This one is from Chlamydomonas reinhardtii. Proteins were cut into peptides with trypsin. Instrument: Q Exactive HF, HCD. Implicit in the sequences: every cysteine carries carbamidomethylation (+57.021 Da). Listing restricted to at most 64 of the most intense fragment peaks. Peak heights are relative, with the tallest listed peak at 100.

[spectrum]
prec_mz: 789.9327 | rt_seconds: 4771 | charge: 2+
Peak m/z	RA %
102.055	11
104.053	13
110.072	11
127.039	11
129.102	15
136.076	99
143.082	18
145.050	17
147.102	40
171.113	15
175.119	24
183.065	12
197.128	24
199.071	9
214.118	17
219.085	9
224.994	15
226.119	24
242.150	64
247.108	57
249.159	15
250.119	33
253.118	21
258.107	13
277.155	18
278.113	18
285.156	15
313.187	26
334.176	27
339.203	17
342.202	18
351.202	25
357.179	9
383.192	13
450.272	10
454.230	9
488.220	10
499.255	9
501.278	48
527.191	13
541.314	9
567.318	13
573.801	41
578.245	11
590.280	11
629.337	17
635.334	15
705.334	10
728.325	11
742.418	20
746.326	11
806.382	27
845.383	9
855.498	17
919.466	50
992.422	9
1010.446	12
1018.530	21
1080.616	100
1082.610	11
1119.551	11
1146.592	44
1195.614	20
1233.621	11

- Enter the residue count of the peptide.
  16 residues in total.

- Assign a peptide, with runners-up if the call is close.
  AAVAADPQLLQPTGAR
Confidence: high, 99%
Alternatives: none found

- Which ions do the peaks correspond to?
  {"b2": 143.082, "y1": 175.119, "b3": 242.150, "int(AAD)": 258.107, "b4": 313.187, "int(PQL)": 339.203, "int(VAAD)": 357.179, "int(DPQL)": 454.230, "b6": 499.255, "y5": 501.278, "y6": 629.337, "y7": 742.418, "y8": 855.498, "y10": 1080.616}

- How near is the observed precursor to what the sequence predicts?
  The theoretical m/z is 789.9336, which gives an error of -1.1 ppm.

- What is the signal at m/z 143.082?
  m/z 143.082 = b2; the first 2 residues (AA), charge 1+.

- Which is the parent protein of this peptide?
  Cyclic nucleotide-binding domain-containing protein (CHLRE_12g540050v5, A0A2K3D6Y9), residues 861 to 876.

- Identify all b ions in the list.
  b2, b3, b4 and b6.